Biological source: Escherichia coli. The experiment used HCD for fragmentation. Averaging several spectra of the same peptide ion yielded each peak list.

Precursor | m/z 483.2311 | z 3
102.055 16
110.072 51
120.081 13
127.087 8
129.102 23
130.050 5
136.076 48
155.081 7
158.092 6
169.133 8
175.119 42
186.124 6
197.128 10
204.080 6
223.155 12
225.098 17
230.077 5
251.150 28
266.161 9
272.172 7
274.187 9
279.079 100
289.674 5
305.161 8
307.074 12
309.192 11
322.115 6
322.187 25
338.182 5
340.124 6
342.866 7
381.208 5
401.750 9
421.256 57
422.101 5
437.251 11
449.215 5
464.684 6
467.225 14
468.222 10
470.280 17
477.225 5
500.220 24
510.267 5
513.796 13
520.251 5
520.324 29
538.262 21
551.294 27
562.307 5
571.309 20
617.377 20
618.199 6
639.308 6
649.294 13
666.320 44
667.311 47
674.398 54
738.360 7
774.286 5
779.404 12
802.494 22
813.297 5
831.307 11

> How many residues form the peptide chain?
It has 12 residues.

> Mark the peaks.
175.119 [y1] | 322.187 [y2] | 421.256 [y3] | 520.324 [y4] | 617.377 [y5] | 309.192 [y5^2+] | 674.398 [y6] | 802.494 [y7] | 401.750 [y7^2+] | 470.280 [y8^2+] | 513.796 [y9^2+] | 342.866 [y9^3+] | 571.309 [y10^2+] | 381.208 [y10^3+] | 307.074 [b2] | 422.101 [b3] | 774.286 [b6] | 831.307 [b7] | 464.684 [b8^2+] | 158.092 [y1-17] | 305.161 [y2-17] | 562.307 [y10-18^2+] | 813.297 [b7-18] | 279.079 [a2] | 477.225 [precursor-18^3+] | 127.087 [GP-28 internal] | 155.081 [GP internal] | 169.133 [PV-28 internal] | 186.124 [KG internal] | 197.128 [PV internal] | 225.098 [SH internal] | 266.161 [HK internal] | 322.115 [DSH-18 internal] | 340.124 [DSH internal] | 468.222 [DSHK internal] | 110.072 [imm. H] | 120.081 [imm. F] | 136.076 [imm. Y]

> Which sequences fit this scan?
C[Pyro-carbamidomethyl]YDSHKGPVVFR (confidence 99%)